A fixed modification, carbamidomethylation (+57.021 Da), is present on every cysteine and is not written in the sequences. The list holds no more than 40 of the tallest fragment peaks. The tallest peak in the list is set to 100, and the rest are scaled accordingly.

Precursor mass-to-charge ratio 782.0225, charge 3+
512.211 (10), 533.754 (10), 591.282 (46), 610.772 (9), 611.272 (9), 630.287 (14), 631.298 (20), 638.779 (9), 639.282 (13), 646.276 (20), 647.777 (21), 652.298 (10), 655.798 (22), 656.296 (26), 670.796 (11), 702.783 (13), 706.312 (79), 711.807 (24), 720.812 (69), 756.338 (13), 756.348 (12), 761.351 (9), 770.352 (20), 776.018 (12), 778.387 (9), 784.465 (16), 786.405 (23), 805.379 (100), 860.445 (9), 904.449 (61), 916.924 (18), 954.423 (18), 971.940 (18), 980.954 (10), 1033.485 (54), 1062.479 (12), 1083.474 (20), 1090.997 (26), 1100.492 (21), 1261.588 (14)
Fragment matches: y6 (805.38), y5 (706.31), b11++ (720.81), y7 (904.45), y8 (1033.49), y4 (591.28), y17++ (1091.00), b10++ (656.30), b11-H2O++ (711.81), b10-NH3++ (647.78), b9 (1083.47), b12++ (770.35), y9++ (631.30), b8 (954.42), y15-H2O++ (971.94), y14++ (916.92), y9 (1261.59), parent-H2O+++ (776.02), y16++ (1062.48), b4 (512.21), y15++ (980.95), b12-H2O++ (761.35)
Top candidate: YGYQKDQAEK[+100.0160]EVVDWETR (prob. 0.90)
Formula: C103H150N26O37 | Intensity explained: 74% | Backbone bonds with an ion: 11 of 17 | Residues the ladder does not order: K5-A8, W15-R18

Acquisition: Proteins were cut into peptides with trypsin.